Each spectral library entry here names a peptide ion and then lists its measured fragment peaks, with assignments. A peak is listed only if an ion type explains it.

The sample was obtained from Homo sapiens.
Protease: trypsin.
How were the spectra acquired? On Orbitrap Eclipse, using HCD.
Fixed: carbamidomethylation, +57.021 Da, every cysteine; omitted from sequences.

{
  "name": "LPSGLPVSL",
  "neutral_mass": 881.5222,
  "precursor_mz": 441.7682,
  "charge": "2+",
  "peak_mz": [86.096, 132.102, 157.097, 167.081, 169.133, 183.149, 185.092, 187.108, 197.128, 201.123, 211.144, 219.134, 224.103, 240.134, 242.114, 258.145, 266.150, 280.166, 284.161, 298.176, 310.213, 327.203, 337.187, 355.198, 397.245, 415.255, 432.764, 450.272, 452.251, 468.282, 551.319, 565.334, 636.407, 646.393, 664.402, 723.439, 733.424, 751.433],
  "rel_int": [579, 674, 23, 19, 134, 66, 50, 16, 91, 103, 51, 999, 115, 10, 202, 19, 35, 18, 60, 14, 28, 265, 35, 358, 43, 132, 82, 26, 39, 408, 67, 84, 84, 19, 580, 18, 133, 296],
  "ann": ["imm L/I", "y1", "internal PS-CO", "internal PS-H2O", "internal PV-CO", "a2", "internal PS", "internal VS", "internal PV", "y2-H2O", "b2", "y2", "internal PSG-H2O", "internal SGL-H2O", "internal PSG", "internal SGL", "internal PVS-H2O", "b3-H2O", "internal PVS", "b3", "internal LPV", "a4", "b4-H2O", "b4", "y4-H2O", "y4", "precursor-H2O^2+", "b5-H2O", "internal PSGLP", "b5", "internal PSGLPV", "b6", "a7", "b7-H2O", "b7", "a8", "b8-H2O", "b8"]
}
Probability correct: 95%

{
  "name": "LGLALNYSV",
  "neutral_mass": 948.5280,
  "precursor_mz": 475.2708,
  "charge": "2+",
  "peak_mz": [86.096, 87.055, 118.086, 136.075, 143.118, 157.133, 171.113, 185.128, 187.108, 205.118, 223.108, 228.134, 233.093, 242.150, 250.119, 251.103, 278.114, 284.197, 299.173, 327.240, 355.235, 365.146, 368.183, 391.200, 440.325, 466.266, 466.762, 468.320, 482.226, 565.338, 582.364, 595.311, 728.402, 745.429, 814.452, 832.460],
  "rel_int": [999, 48, 565, 738, 115, 92, 167, 72, 122, 470, 78, 82, 51, 180, 151, 97, 166, 162, 53, 84, 255, 57, 147, 45, 126, 68, 76, 232, 189, 126, 141, 71, 92, 159, 77, 101],
  "ann": ["imm L/I", "imm N", "y1", "imm Y", "a2", "internal LA-CO", "b2", "internal LA", "y2-H2O", "y2", "internal YS-CO", "internal LN", "internal YS-H2O", "internal GLA", "internal NY-CO", "internal YS", "internal NY", "b3", "internal ALN", "a4", "b4", "internal NYS", "y3", "internal LNY", "a5", "precursor-H2O^2+", "precursor-NH3^2+", "b5", "y4", "b6-NH3", "b6", "y5", "b7-NH3", "b7", "b8-H2O", "b8"]
}
Probability correct: 99%